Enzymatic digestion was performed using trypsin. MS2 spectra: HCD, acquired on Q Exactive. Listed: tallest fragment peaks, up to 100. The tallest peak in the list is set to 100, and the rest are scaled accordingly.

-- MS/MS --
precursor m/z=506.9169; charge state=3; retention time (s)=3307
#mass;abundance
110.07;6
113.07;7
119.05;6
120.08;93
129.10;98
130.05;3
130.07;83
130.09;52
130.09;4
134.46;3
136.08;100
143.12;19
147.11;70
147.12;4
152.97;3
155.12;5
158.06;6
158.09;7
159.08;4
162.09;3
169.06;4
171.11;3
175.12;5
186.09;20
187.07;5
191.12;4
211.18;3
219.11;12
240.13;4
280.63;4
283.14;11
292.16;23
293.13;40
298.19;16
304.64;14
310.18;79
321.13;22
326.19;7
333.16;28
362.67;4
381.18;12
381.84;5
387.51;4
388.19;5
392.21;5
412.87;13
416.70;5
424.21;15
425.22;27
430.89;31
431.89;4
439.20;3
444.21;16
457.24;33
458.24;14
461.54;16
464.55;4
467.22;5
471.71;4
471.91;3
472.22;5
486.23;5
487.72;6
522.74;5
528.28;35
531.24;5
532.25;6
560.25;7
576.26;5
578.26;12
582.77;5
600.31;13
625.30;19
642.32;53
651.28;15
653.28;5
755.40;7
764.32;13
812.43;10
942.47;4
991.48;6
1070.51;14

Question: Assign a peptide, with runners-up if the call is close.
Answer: [+26.0157]-MYKEEGLNAFYK 90%

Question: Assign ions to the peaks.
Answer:
120.08 F immonium
129.10 y1-H2O
130.07 a1
130.09 y1-NH3
136.08 Y immonium
143.12 GL-CO internal
147.11 y1
158.06 b1
158.09 NA-CO internal
159.08 EG-CO internal
169.06 EG-H2O internal
171.11 GL internal
186.09 NA internal
187.07 EG internal
191.12 AF-CO internal
219.11 AF internal
280.63 b4-H2O++
292.16 y2-H2O
293.13 a2
310.18 y2
321.13 b2
333.16 NAF internal
444.21 KEEG internal
457.24 y3
487.72 b8-NH3++
528.28 y4
560.25 b4-H2O
578.26 b4
625.30 y5-NH3
642.32 y5
755.40 y6
764.32 b6
812.43 y7
1070.51 y9

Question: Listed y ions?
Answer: y1, y2, y3, y4, y5, y6, y7 and y9.

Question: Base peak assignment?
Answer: The peak at m/z 136.08 belongs to Y immonium, i.e. the immonium ion of tyrosine.

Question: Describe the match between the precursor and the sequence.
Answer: That is an error of +4.2 ppm, since the calculated m/z is 506.9148.

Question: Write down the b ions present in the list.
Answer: b1, b2, b4 and b6.